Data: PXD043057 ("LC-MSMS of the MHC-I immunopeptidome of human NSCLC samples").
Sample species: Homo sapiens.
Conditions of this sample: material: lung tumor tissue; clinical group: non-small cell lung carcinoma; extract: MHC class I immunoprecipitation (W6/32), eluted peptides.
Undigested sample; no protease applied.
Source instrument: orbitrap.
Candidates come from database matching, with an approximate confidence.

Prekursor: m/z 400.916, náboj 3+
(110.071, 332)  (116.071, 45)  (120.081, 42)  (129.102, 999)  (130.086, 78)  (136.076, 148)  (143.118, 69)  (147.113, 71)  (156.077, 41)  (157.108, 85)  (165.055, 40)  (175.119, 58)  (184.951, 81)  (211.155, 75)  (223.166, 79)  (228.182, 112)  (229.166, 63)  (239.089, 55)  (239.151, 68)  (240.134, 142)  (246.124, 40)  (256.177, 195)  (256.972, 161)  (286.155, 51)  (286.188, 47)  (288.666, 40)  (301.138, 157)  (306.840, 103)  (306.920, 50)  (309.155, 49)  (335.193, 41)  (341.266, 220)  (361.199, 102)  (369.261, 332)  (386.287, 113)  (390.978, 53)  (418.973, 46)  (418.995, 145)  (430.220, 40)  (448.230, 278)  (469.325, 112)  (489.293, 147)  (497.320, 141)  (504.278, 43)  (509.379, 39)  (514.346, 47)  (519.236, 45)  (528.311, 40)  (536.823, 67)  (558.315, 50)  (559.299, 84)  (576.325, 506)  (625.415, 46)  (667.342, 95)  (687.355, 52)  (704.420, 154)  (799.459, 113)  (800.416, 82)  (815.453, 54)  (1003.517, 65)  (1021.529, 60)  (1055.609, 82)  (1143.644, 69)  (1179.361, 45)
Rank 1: RVIQKSWRK [99%]
Modified residues: none | Elemental formula: C54H93N19O12 | Monoisotopic mass: 1199.7251 Da | Share of listed intensity explained: 49% | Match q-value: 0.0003 | From protein: Unconventional myosin-Ie (MYO1E, Q12965) | Residues: 700-708 | Organism: Homo sapiens | Measured neutral mass: 1199.726 Da | Order not shown by the fragments: R1-V2, W7-R8
Fragment assignments:
129.10  y1-H2O
576.33  y4
369.26  b3
341.27  a3
256.18  b2
704.42  y5
489.29  y3
497.32  b4
228.18  a2
469.33  a4
559.30  y4-NH3
130.09  y1-NH3
147.11  y1
239.15  b2-NH3
815.45  y6-NH3
558.32  y4-H2O
286.19  y2-NH3
625.42  b5
120.08  b2-NH3²⁺
288.67  y4²⁺
430.22  int. SWR